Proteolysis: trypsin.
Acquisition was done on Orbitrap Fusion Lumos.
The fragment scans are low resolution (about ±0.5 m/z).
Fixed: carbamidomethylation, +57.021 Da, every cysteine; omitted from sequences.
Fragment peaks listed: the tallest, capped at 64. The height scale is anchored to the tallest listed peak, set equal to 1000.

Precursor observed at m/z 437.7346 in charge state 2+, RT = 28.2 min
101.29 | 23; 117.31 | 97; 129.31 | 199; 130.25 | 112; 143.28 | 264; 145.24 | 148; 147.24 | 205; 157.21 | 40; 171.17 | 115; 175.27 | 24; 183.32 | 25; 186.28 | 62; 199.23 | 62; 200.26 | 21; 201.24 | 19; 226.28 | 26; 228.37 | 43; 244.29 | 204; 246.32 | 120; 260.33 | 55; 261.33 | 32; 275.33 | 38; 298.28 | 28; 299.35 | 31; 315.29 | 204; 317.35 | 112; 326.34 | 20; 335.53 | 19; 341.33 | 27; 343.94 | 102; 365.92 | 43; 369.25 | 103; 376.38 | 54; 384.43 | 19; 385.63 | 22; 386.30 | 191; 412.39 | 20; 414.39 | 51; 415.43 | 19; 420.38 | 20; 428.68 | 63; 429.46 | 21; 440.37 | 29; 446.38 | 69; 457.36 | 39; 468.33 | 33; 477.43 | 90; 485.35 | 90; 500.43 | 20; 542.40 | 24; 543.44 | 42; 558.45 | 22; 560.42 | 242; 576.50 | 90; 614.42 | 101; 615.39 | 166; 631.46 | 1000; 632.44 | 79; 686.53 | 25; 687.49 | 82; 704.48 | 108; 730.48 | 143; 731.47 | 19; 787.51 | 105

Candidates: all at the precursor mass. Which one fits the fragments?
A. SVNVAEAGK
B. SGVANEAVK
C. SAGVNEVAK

B = SGVANEAVK.

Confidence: very high
Assignments:
mz,ion
631.46,y6
560.42,y5
147.24,y1
315.29,b4
244.29,b3
129.31,y1-H2O
145.24,b2
730.48,y7
246.32,y2
317.35,y3
787.51,y8
614.42,y6-NH3
117.31,a2
632.44,y6 iso1
446.38,y4
365.92,y7++
228.37,y2-H2O
543.44,y5-NH3
299.35,y3-H2O
226.28,b3-H2O
542.40,y5-H2O
558.45,b6
412.39,b5-NH3
731.47,y7 iso1